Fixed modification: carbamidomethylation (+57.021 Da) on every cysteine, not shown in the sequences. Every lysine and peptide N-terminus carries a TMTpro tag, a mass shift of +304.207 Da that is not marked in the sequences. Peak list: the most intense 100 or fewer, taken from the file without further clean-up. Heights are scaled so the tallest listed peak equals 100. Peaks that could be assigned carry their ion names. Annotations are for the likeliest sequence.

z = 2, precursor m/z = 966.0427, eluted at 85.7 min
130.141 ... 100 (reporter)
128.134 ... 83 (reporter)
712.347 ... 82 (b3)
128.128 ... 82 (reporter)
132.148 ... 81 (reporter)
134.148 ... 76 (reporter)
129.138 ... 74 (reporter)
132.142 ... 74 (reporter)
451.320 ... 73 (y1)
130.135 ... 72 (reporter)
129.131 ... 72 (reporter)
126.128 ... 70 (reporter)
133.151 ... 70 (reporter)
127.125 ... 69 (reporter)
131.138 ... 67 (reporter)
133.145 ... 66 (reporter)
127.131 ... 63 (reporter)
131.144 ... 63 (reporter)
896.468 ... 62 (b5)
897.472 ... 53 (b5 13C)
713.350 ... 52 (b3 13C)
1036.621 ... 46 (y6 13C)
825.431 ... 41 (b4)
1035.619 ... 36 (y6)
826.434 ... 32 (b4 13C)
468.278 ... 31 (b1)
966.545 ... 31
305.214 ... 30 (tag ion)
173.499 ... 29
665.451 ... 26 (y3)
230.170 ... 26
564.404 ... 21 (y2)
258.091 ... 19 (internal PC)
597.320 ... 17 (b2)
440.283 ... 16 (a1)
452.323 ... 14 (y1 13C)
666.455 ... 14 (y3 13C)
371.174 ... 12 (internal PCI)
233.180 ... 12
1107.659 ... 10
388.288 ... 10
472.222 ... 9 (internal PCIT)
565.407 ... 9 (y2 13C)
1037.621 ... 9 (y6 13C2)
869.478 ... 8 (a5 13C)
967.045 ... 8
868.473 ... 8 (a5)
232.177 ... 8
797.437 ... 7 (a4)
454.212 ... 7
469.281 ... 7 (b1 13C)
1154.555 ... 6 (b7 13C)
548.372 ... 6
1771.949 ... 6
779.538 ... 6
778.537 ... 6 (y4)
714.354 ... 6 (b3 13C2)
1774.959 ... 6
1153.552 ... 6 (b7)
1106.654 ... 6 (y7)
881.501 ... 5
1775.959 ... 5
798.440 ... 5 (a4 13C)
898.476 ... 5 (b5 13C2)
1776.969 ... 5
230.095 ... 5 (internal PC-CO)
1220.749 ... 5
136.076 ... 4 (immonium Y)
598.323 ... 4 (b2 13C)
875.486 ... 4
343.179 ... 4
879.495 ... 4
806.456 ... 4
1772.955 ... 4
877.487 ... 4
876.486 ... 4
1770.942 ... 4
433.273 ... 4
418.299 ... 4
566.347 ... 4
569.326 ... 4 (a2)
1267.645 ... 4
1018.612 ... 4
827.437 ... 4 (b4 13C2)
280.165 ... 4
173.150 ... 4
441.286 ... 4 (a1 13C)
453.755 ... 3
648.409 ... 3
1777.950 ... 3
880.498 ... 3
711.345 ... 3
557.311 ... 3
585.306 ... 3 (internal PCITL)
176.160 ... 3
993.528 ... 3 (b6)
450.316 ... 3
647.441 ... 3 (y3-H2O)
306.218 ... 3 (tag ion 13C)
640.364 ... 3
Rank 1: YEDLAPCITLK (near certain, 99%)
Modified residues: only the fixed ones; Formula: C75[13C]14H145N15[15N]4O25S; Calculated monoisotopic mass: 1930.0731 Da; Mass error: -1.2 ppm; Explained intensity: 88%; Backbone bonds with an ion: 10 of 10; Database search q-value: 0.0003; Protein's organism: Rattus norvegicus

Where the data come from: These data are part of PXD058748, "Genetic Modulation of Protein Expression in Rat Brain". The sample was obtained from Rattus norvegicus. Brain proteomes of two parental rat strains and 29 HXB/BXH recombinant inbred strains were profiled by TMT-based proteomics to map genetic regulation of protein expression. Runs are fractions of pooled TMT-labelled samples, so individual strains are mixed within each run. The digest was prepared with trypsin. Fragmentation by HCD; spectra measured on Orbitrap Fusion.